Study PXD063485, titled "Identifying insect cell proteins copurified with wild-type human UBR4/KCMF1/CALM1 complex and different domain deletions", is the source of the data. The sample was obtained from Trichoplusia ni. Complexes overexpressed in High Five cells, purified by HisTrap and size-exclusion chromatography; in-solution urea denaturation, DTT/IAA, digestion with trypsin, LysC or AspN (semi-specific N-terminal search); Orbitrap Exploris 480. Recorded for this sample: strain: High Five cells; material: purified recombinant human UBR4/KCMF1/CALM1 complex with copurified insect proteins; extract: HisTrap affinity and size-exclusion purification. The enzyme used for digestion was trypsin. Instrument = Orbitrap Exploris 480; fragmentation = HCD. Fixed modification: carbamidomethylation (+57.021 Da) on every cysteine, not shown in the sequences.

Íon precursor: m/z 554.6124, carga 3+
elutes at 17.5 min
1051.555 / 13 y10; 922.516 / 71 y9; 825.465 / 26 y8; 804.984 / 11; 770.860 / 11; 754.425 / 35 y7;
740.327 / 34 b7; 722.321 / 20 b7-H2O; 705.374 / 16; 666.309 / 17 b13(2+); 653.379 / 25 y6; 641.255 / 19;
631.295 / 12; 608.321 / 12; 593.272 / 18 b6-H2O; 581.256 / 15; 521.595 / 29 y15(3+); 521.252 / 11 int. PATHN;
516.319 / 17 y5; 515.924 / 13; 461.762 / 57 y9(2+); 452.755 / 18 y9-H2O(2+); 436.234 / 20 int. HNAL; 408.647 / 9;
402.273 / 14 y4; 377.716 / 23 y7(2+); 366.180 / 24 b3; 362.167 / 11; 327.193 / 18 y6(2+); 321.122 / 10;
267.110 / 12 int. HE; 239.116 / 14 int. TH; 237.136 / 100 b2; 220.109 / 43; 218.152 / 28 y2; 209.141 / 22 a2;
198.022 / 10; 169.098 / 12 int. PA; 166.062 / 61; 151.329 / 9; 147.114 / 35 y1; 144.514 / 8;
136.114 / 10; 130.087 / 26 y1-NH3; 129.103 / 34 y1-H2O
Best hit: VHEGSTEPATHNALAK
Estimated probability: 0.99
PTMs: none | Chemical formula: C70H112N22O25 | Monoisotopic mass: 1660.8169 Da | Matched intensity: 73% | Bond coverage: 13 of 15 | Observed mass: 1660.815 Da